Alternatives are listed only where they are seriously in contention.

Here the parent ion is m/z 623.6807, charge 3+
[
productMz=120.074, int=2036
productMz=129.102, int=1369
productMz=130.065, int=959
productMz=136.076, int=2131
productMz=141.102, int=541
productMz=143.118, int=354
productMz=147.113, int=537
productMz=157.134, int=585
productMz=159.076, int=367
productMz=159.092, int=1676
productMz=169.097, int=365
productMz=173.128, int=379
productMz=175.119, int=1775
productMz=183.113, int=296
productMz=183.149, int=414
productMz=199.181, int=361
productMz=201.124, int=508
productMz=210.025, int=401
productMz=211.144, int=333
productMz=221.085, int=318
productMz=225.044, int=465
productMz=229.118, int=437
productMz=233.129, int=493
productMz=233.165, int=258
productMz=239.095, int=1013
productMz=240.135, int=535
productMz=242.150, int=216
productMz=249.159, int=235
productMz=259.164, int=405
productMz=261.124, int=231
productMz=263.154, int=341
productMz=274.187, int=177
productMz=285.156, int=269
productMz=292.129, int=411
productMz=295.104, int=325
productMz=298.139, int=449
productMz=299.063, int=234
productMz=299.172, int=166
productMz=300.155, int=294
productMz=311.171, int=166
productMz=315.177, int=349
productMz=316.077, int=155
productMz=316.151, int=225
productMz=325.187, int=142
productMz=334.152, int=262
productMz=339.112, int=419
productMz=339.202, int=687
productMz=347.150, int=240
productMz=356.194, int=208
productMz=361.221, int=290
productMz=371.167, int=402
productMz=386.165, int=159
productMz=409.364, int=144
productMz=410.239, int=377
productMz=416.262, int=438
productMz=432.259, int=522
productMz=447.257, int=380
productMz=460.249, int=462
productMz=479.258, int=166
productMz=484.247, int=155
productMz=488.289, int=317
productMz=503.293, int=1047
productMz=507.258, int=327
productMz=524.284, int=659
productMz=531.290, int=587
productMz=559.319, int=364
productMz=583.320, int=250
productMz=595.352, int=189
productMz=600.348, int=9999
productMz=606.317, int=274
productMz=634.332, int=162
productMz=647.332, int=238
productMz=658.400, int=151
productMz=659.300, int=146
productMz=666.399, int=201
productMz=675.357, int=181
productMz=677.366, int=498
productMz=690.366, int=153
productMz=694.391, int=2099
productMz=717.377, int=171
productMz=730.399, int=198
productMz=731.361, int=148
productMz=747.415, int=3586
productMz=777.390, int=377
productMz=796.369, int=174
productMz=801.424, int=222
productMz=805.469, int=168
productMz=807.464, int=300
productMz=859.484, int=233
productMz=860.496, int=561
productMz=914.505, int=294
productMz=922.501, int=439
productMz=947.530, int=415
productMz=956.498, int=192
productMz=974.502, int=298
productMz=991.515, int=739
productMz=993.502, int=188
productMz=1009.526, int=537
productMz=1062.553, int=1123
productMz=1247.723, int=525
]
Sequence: PLQANVAIDSLFPAASVR (0.99)
Mods: none; Molecular formula: C84H137N23O25; Theoretical neutral mass: 1868.0156 Da; Error: +2.5 ppm; Protein match: IPTL-CTERM protein sorting domain-containing protein (MELA_00855, A0A564ZIL9); Taxon: Candidatus Methylomirabilis; Observed mass: 1868.020 Da; Peptide ends: one end was not made by the enzyme; Order taken from the database: P1-L2, V6-A7
Explained peaks: 141.102 -> internal-PA-CO; 159.076 -> internal-AS; 169.097 -> internal-PA; 173.128 -> internal-SL-CO; 175.119 -> y1; 183.113 -> internal-SL-H2O; 183.149 -> a2; 201.124 -> internal-SL; 211.144 -> b2; 229.118 -> internal-ID; 240.135 -> internal-PAA; 242.150 -> internal-LQ; 274.187 -> y2; 285.156 -> internal-ANV; 298.139 -> internal-IDS-H2O; 300.155 -> internal-AID; 316.151 -> internal-IDS; 339.202 -> b3; 356.194 -> internal-ANVA; 361.221 -> y3; 410.239 -> b4; 432.259 -> y4; 503.293 -> y5; 507.258 -> b5-NH3; 524.284 -> b5; 583.320 -> y6-NH3; 600.348 -> y6; 606.317 -> b6-NH3; 677.366 -> b7-NH3; 694.391 -> b7; 730.399 -> y14 2+; 747.415 -> y7; 807.464 -> b8; 860.496 -> y8; 922.501 -> b9; 947.530 -> y9; 991.515 -> b10-H2O; 1009.526 -> b10; 1062.553 -> y10

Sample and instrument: Taxon: Candidatus Methylomirabilis lanthanidiphila. Sample conditions: material: enriched S-layer patches from bioreactor enrichment culture; medium: nitrite mineral medium with methane; extract: S-layer enrichment (SDS boiling, ultracentrifugation). Digestion was done with trypsin. Instrument | Q Exactive.